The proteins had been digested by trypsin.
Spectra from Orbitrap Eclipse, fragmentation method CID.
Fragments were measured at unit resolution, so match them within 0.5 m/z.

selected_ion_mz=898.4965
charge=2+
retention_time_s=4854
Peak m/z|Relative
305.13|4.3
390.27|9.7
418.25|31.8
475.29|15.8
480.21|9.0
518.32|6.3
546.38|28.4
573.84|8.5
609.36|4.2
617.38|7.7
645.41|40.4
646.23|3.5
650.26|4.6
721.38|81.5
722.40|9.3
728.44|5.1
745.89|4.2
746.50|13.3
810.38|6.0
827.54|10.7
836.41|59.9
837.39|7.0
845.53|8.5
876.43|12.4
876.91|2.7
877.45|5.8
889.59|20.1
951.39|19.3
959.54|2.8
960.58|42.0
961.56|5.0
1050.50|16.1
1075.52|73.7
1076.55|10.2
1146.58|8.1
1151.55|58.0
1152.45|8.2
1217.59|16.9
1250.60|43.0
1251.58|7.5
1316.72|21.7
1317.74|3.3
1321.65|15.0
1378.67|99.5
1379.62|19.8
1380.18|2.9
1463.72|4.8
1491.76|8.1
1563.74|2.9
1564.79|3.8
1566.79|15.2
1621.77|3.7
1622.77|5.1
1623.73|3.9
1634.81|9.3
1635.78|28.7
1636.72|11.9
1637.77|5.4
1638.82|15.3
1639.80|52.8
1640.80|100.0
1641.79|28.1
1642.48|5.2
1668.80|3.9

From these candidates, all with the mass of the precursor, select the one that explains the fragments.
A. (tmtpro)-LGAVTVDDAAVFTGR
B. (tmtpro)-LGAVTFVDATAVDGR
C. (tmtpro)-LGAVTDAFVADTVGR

Candidate A.

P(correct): 99%
Assignments: 1378.67 is y14; 721.38 is y7; 1075.52 is b8; 836.41 is y8; 1151.55 is y11; 1250.60 is y12; 960.58 is b7; 645.41 is b4; 418.25 is b1; 546.38 is b3; 1316.72 is b11; 889.59 is p-H2O++; 1379.62 is y14 iso1; 951.39 is y9; 1217.59 is b10; 1050.50 is y10; 475.29 is b2; 1321.65 is y13; 746.50 is b5; 827.54 is b6-H2O; 1076.55 is b8 iso1; 390.27 is a1; 722.40 is y7 iso1; 480.21 is y4; 845.53 is b6; 1152.45 is y11 iso1; 1146.58 is b9; 617.38 is a4; 1251.58 is y12 iso1; 837.39 is y8 iso1; 518.32 is a3; 728.44 is b5-H2O; 961.56 is b7 iso1; 1463.72 is b12; 650.26 is y6; 1564.79 is b13; 1621.77 is b14; 646.23 is b4 iso1; 1317.74 is b11 iso1